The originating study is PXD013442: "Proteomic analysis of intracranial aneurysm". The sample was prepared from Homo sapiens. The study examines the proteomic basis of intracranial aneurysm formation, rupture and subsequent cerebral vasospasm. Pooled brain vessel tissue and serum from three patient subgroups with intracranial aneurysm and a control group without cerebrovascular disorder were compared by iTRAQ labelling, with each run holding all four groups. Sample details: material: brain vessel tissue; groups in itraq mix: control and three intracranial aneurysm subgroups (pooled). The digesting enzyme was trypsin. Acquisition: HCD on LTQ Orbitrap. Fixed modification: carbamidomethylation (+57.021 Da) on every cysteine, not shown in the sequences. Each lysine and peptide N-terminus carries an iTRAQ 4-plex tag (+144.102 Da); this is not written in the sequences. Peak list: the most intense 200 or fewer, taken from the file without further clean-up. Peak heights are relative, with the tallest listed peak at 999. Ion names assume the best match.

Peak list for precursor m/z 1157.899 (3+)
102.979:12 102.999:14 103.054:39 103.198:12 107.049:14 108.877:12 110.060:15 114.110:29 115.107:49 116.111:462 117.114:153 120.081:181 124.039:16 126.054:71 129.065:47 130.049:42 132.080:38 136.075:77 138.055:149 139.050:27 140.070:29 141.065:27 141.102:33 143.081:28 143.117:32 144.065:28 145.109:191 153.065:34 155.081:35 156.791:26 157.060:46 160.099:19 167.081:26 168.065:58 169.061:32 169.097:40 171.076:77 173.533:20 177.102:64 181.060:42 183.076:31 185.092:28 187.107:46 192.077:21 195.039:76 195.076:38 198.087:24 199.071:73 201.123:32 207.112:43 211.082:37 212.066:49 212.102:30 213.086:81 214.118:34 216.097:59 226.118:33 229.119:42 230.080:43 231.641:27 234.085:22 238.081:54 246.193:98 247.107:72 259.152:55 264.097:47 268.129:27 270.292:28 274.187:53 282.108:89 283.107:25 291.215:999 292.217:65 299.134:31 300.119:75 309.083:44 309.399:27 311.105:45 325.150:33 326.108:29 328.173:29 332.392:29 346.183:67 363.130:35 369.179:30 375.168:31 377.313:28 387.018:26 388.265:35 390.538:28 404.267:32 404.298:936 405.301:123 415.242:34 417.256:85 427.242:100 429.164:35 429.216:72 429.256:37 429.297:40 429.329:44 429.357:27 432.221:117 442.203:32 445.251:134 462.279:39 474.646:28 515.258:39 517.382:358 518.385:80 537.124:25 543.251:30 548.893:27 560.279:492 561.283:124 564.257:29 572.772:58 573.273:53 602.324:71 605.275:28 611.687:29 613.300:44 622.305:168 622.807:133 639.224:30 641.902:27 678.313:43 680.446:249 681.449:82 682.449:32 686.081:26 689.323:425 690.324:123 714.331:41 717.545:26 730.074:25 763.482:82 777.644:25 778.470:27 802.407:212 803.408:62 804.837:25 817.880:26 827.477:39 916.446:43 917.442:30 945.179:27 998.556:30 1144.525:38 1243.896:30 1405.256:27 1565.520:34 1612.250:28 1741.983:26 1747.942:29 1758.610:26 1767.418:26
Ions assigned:
  114.110 reporter
  115.107 reporter
  116.111 reporter
  117.114 reporter
  120.081 imm(F)
  136.075 imm(Y)
  145.109 tag ion
  169.097 internal SV-H2O
  187.107 internal SV
  198.087 internal SQ-H2O
  201.123 internal VE-CO
  214.118 internal NV
  216.097 internal SQ
  229.119 internal VE
  259.152 b(1)
  274.187 y(1)-NH3
  291.215 y(1)
  292.217 y(1) 13C
  311.105 internal YM(+15.99)
  328.173 b(2)-H2O
  346.183 b(2)
  404.298 y(2)
  405.301 y(2) 13C
  417.256 a(3)
  427.242 b(3)-H2O
  442.203 internal NNNV
  445.251 b(3)
  517.382 y(3)
  518.385 y(3) 13C
  543.251 b(4)-NH3
  560.279 b(4)
  561.283 b(4) 13C
  680.446 y(4)
  681.449 y(4) 13C
  682.449 y(4) 13C2
  689.323 b(5)
  690.324 b(5) 13C
  763.482 y(5)-CH4SO
  802.407 b(6)
  803.408 b(6) 13C
  827.477 y(5)
  916.446 b(7)
  917.442 b(7) 13C
  1144.525 b(9)
Ranking:
#1 NSVDELNNNVEAVSQTSSSSFQYM(+15.99)YLLK | fairly confident
PTMs: oxidation on M24
Chemical formula: C144[13C]6H235N37[15N]2O53S
Share of listed intensity explained: 59%
From protein: Fibrinogen beta chain (FGB, P02675)
Residues: 125-152
Order not fixed by the main ion series: V10-Y23